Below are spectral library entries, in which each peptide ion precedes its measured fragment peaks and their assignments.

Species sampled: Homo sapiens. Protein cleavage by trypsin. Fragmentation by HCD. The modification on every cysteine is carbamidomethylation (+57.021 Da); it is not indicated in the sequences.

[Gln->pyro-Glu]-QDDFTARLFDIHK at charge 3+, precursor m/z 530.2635
[102.055, 3], [103.054, 2], [104.614, 2], [110.072, 30] = immonium H, [115.486, 2],
[119.049, 2], [120.081, 100] = immonium F, [127.145, 2], [129.102, 19] = y1-H2O, [130.086, 12] = y1-NH3,
[133.086, 3], [136.076, 10], [147.113, 24] = y1, [155.081, 3], [156.077, 7],
[157.134, 3], [166.061, 2], [169.134, 2], [173.128, 10], [181.060, 10],
[199.072, 9] = a2, [199.180, 3], [201.124, 4], [213.026, 2], [215.139, 2],
[223.107, 7], [227.067, 15] = b2, [227.101, 3], [227.175, 3], [228.067, 2],
[233.163, 3], [235.107, 11], [249.124, 3] = int. FT, [251.150, 10] = int. IH, [266.161, 4] = y2-H2O,
[284.171, 14] = y2, [287.165, 3], [318.917, 2], [329.192, 7] = int. TAR, [342.093, 10] = b3,
[371.611, 2], [397.256, 21] = y3, [400.171, 3] = b7-H2O 2+, [425.143, 3], [427.239, 3],
[443.155, 3], [461.167, 7], [464.769, 3] = y7 2+, [477.760, 8], [486.764, 10],
[491.284, 7] = y8-H2O 2+, [498.776, 3], [500.290, 27] = y8 2+, [512.280, 8] = y4, [541.807, 11] = y9-H2O 2+,
[550.814, 59] = y9 2+, [565.910, 10], [572.195, 2] = b5-H2O, [573.325, 2], [574.327, 3],
[603.325, 8], [615.335, 3], [617.813, 3], [624.350, 15] = y10 2+, [645.372, 2],
[669.339, 3], [669.832, 2], [672.864, 2], [681.862, 3] = y11 2+, [682.364, 7],
[704.370, 23], [817.460, 8], [851.432, 3], [852.436, 3], [930.428, 3] = b8,
[931.411, 2], [954.520, 2]
Reliability: 0.99